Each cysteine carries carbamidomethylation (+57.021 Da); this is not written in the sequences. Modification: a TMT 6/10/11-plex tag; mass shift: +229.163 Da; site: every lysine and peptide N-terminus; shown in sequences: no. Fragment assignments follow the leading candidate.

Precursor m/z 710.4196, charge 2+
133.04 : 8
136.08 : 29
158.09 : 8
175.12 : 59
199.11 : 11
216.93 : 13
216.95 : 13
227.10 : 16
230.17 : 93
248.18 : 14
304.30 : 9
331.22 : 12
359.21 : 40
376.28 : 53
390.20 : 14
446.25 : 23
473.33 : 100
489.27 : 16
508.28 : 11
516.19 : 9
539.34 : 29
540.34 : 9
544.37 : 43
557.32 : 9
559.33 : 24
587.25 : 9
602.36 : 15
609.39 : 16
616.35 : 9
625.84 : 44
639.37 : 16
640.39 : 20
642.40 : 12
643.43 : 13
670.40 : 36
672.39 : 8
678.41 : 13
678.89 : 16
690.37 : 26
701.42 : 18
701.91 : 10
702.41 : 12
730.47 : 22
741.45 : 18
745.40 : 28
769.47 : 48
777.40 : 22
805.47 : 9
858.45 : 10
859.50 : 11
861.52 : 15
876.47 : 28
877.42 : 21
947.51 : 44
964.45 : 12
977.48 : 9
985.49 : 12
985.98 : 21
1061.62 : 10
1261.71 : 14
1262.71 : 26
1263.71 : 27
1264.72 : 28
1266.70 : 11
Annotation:
y1 +K 376.28
y2 +P 473.33
y3 +A 544.37
y4 +V 643.43
y5 +S 730.47
y8 +SLM 1061.62
b1 +E 359.21
b2 +S 446.25
b3 +L 559.33
b4 +M 690.37
b5 +S 777.40
b6 +V 876.47
b7 +A 947.51
b6-H2O 858.45
a1 331.22
precursor-H2O^2 701.42
precursor-NH3^2 701.91
whole tag 230.17
precursor-NH3^2 13C 702.41
Hits:
1. ESLMSVAPK (near certain, 99%)
Formula: C57[13C]8H112N12[15N]2O18S | Error: +2.6 ppm | Explained intensity: 43% | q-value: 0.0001 | Protein: 4-aminobutyrate aminotransferase, mitochondrial (Abat, P50554) | Location: 145-153 | Order not fixed by the main ion series: none

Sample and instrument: Sample source (organism): Rattus norvegicus. Sample details: material: adenohypophysis; multiplexed conditions: negative control and GnRH (gonadorelin) treated. The digesting enzyme was trypsin. The mass spectrometer used was Q Exactive HF, with HCD as the fragmentation method.